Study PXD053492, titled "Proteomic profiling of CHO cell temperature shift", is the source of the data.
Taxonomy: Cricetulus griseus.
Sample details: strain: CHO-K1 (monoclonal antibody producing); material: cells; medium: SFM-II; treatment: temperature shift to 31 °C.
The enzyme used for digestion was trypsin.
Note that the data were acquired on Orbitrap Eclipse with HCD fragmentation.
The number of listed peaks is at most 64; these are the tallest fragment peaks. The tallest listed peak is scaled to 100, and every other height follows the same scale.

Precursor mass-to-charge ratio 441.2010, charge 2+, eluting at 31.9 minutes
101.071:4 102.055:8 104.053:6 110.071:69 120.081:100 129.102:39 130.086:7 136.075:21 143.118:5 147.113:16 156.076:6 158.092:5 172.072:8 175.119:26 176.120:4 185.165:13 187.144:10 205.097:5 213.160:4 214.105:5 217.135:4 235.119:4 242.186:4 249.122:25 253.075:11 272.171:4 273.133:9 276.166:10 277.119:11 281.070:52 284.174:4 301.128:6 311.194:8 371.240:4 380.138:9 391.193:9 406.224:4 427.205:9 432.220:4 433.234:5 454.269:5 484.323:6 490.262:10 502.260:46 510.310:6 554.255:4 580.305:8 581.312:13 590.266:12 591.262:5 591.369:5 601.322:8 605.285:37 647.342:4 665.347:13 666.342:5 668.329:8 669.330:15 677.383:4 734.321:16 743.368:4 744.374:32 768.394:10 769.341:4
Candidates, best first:
- FEDVSER (prob. 99%)
Mass error: -5.9 ppm
Bond coverage: 5 of 6
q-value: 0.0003
From protein: Glutathione synthetase (Gss, G3HAP7)
Residues: 239-245
Protein's organism: Cricetulus griseus
Residues whose order the peaks leave open: S5-E6
Marked peaks:
ion	m/z
imm E	102.055
imm F	120.081
y1-NH3	158.092
y1	175.119
a2	249.122
b2	277.119
y3	391.193
y4	490.262
y5	605.285
y6	734.321